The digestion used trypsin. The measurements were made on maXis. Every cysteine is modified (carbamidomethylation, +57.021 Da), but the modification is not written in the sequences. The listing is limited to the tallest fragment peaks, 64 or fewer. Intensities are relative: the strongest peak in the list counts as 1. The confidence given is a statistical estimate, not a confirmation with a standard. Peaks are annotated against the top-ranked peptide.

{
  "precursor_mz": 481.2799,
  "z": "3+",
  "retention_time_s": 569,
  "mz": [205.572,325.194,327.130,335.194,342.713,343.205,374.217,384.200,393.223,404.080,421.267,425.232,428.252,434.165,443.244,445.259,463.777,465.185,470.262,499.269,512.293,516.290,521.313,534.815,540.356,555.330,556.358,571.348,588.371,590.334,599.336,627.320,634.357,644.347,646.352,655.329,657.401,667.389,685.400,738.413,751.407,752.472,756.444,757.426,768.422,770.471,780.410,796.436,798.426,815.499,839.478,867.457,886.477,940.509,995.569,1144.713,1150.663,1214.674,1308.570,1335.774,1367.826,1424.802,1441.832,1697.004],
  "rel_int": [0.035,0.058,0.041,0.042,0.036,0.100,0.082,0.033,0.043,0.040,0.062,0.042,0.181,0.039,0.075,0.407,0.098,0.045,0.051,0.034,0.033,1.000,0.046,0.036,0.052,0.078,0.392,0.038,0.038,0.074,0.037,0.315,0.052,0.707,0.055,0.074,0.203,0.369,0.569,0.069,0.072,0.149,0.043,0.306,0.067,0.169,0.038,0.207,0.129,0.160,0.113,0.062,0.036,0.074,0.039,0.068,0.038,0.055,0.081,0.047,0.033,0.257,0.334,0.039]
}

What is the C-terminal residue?
R, arginine.

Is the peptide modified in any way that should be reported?
The answer is no.

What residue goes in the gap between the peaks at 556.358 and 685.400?
Here the gap is 129.042, a match for glutamate (E) with its residue mass of 129.043.

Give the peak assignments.
516.290	y5+
644.347	y6+
685.400	b6+
445.259	y4+
556.358	b5+
667.389	b6-H2O+
1441.832	precursor+
627.320	y6-NH3+
757.426	y7+
657.401	a6+
343.205	b6++
463.777	b8++
374.217	y3+
590.334	b11-NH3++
1214.674	y11+
634.357	b12++
599.336	y11-NH3++
886.477	y8+
534.815	b10++
499.269	y5-NH3+

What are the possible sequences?
1. ARLSKELQAAQAR [firm]

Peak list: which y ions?
y3, y4, y5, y6, y7, y8 and y11.

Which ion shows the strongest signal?
Peak at m/z 516.290, assigned y5+: the last 5 residues (AAQAR), charge 1+.

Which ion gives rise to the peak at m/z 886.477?
The peak at m/z 886.477 is the ion y8+, which here means the last 8 residues (ELQAAQAR), charge 1+.